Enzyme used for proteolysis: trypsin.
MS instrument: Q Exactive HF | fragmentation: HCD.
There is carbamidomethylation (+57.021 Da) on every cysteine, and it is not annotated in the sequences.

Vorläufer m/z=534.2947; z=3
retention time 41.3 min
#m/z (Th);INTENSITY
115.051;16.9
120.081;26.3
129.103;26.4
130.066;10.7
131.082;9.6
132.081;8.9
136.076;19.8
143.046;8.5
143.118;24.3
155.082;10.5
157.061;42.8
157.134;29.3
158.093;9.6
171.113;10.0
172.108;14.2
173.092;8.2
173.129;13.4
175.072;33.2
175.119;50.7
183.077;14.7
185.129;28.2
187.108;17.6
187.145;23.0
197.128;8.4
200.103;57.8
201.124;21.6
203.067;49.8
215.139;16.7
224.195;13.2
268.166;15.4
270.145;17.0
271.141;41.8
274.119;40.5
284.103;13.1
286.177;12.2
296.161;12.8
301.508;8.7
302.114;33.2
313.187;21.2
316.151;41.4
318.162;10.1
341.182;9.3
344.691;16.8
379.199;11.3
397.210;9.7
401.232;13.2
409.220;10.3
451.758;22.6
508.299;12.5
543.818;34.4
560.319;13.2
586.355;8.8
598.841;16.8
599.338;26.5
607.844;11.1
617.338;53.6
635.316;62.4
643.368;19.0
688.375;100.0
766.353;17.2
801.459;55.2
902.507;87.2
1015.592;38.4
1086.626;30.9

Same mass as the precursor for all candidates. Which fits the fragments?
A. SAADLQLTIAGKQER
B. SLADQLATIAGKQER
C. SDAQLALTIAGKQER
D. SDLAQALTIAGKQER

D.

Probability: 99%
Interpreted peaks:
157.134: int. LA-CO
158.093: y1-NH3+
172.108: int. AQ-CO
175.072: a2+
175.119: y1+
185.129: int. LA
187.145: int. LT-CO
197.128: int. LT-H2O
200.103: int. AQ
203.067: b2+
215.139: int. LT
268.166: int. ALT-H2O
271.141: int. AQA
286.177: int. ALT
313.187: int. LAQ
316.151: b3+
344.691: y6++
401.232: y7++
451.758: y8++
508.299: y9++
543.818: y10++
560.319: y4+
598.841: y11-H2O++
607.844: y11++
617.338: y5+
643.368: y12++
688.375: y6+
801.459: y7+
902.507: y8+
1015.592: y9+
1086.626: y10+